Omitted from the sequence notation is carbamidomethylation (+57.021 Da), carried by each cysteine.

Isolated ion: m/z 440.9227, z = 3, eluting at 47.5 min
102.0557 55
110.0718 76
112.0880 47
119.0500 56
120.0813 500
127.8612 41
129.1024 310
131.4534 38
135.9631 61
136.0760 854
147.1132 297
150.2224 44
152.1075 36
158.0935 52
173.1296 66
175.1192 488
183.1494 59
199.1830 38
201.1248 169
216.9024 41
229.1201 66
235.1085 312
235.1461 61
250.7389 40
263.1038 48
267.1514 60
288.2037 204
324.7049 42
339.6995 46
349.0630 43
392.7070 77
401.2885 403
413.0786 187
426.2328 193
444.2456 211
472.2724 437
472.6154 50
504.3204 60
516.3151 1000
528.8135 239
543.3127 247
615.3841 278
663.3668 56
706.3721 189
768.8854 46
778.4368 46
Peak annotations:
112.0880 → imm R-NH3
136.0760 → imm Y
158.0935 → y1-NH3
175.1192 → y1
201.1248 → internal-DL-CO
229.1201 → internal-DL
288.2037 → y2
401.2885 → y3
426.2328 → b4-H2O
444.2456 → b4
504.3204 → internal-KLVY
516.3151 → y4
543.3127 → b5
615.3841 → y5
706.3721 → b6
Putative peptide: SDKLVYVDLLR - 99%
Modifications: none | Elemental formula: C60H101N15O18 | Precursor error: +1.0 ppm | Intensity explained: 56% | Cleavages seen: 7 of 10 | Protein: BCL-6 corepressor (BCOR, Q6W2J9) | Position in protein: 800-810 | Observed mass: 1319.746 Da | Order taken from the database: S1-L4

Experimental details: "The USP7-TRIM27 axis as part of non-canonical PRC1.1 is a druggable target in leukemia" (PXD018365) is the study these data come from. Sample organism: Homo sapiens. Sample details: strain: K562; genotype: expressing GFP-RING1B; treatment: vehicle (DMSO); extract: GFP-Trap pull-down. The proteins underwent trypsin digestion. Measured on Q Exactive (HCD).